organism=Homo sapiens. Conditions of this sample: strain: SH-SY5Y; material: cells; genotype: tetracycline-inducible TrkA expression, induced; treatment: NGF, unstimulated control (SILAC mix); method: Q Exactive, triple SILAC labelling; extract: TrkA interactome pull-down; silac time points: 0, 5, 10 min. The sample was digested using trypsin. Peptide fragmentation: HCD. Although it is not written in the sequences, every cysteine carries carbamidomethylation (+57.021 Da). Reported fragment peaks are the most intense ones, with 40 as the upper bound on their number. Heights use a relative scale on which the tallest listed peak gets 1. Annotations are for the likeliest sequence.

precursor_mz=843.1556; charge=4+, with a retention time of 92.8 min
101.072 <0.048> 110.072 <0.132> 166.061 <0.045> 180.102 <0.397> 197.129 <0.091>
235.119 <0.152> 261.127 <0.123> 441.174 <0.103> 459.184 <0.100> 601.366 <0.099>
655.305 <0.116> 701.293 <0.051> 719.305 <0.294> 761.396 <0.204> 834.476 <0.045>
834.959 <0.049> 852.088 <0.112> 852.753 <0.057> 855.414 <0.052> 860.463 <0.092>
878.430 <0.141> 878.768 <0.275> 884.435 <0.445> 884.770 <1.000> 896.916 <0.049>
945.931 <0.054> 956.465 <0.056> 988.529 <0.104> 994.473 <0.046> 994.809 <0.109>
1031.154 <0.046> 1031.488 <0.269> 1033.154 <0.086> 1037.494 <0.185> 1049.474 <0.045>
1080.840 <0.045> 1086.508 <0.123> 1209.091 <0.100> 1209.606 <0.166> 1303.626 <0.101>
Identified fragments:
- 101.072: immonium Q
- 110.072: immonium H
- 197.129: b2-CH4SO
- 261.127: b2
- 459.184: int. QNTD
- 601.366: y5
- 655.305: b6-CH4SO
- 701.293: b6-H2O
- 719.305: b6
- 761.396: y6
- 852.088: y21(3+)
- 860.463: y7
- 884.435: y22(3+)
- 884.770: y22(3+) 13C
- 956.465: y24(3+)
- 988.529: y8
- 994.473: y25(3+)
- 994.809: y25(3+) 13C
- 1209.091: y20(2+)
- 1303.626: y11
Plausible peptides:
1. IM[Oxidation]QNTDPHSQEYVEHLKDEAQVCAIIER [very likely]
Modifications: oxidation on M2
Mass error: +5.0 ppm
Intensity explained: 59%
Measured neutral mass: 3368.593 Da
Order taken from the database: I1-M2, T5-D6, S9-K17, D18-A20, A24-R28